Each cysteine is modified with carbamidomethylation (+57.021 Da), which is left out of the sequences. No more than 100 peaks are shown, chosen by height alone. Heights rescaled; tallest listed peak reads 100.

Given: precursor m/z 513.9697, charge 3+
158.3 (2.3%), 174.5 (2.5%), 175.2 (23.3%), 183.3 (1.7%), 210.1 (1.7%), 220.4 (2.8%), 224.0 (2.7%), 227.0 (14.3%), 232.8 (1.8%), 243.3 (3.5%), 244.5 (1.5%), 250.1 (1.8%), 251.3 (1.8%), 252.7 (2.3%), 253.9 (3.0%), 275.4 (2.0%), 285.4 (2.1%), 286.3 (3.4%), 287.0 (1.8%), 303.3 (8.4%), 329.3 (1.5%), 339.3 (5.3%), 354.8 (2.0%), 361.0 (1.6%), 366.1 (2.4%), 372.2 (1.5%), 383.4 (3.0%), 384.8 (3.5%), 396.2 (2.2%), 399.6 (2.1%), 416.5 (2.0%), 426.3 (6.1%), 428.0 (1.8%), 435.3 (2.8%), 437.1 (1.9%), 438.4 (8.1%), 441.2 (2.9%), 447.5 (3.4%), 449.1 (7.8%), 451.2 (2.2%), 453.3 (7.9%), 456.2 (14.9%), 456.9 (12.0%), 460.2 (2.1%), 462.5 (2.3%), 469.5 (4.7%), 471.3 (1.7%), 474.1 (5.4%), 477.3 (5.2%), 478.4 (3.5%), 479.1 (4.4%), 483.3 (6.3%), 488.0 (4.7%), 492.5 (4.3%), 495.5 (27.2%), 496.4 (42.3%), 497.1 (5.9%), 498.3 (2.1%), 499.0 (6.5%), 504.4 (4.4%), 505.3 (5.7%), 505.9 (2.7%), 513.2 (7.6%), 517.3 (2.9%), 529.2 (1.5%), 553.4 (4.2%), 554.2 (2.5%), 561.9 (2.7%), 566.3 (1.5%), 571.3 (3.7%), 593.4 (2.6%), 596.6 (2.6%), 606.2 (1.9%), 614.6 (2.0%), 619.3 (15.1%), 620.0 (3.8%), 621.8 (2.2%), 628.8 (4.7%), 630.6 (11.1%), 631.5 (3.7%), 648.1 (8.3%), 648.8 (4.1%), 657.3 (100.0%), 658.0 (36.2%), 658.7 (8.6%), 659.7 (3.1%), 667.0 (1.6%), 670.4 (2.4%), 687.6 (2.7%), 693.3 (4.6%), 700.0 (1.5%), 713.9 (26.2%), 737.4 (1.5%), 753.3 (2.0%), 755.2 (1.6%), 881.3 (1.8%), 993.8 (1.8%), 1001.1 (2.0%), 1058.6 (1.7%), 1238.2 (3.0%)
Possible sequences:
#1 ILGAQAIGKGNVDKR (confident)
PTMs: none; Chemical formula: C66H118N22O20; Mass error: -1.3 ppm; Organism: Trichococcus patagoniensis; Neutral mass: 1538.887 Da; Residues whose order the peaks leave open: G3-A4, A6-N11
Annotated peaks:
- 175.2: y1
- 303.3: y2
- 517.3: y4
- 593.4: y11++
- 657.3: y13++
- 713.9: y14++
- 227.0: b2
- 483.3: b5
- 561.9: b12++
- 619.3: b13++
- 456.2: b14+++
- 670.4: y6-H2O

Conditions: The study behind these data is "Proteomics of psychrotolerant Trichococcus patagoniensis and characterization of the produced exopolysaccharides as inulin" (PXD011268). Sample origin: Trichococcus patagoniensis. Cells lysed by French press; 40 µg protein run briefly on SDS gel, Coomassie stained, reduced and carbamidomethylated, cut into 4 slices, in-gel trypsin digestion; nanoLC–LTQ-Orbitrap XL MS/MS. Conditions of this sample: strain: DSM 18806T; material: cells; treatment: growth at 0 °C; extract: French press lysate, in-gel tryptic digest; fraction: gel slice b. Proteins were proteolysed with trypsin. Which fragmentation method? CID. MS2 resolution: low (0.5 m/z tolerance).